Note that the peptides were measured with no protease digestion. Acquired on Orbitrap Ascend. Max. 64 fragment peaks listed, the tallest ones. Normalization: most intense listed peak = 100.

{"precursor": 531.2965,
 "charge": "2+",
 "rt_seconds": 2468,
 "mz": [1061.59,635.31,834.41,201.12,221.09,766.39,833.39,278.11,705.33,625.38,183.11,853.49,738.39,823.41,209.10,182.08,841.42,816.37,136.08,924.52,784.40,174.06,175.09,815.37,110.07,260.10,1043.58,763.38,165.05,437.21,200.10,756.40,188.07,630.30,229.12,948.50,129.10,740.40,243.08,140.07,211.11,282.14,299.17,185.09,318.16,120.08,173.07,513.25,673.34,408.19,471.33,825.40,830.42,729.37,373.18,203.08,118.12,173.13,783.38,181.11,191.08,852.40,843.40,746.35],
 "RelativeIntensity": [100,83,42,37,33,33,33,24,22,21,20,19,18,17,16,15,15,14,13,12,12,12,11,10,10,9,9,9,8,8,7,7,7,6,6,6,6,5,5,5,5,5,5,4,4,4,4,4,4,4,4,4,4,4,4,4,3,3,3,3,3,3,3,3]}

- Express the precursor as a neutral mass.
  First m/z − 1.00728, then × 2: 1060.578 Da.

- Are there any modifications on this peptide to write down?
  The answer is no.

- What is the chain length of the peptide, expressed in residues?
  It contains 9 residues.

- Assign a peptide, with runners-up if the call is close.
  HAIDHRLSI
ID confidence: near certain, 99%
Also possible: none close

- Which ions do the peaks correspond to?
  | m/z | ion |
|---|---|
| 110.07 | Imm-H |
| 181.11 | a2 |
| 201.12 | y2-H2O |
| 209.10 | b2 |
| 437.21 | b4 |
| 625.38 | y5 |
| 740.40 | y6 |
| 853.49 | y7 |
| 924.52 | y8 |
| 1061.59 | precursor |

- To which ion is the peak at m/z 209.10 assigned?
  The identity of the m/z 209.10 peak is b2: the first 2 residues (HA), charge 1+.

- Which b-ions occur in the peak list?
  b2 and b4.

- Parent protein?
  Zinc finger and BTB domain-containing protein 38 (ZBTB38, Q8NAP3), residues 539 to 547.

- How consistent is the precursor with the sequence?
  Compared with the calculated m/z (531.2962), the error amounts to +0.6 ppm.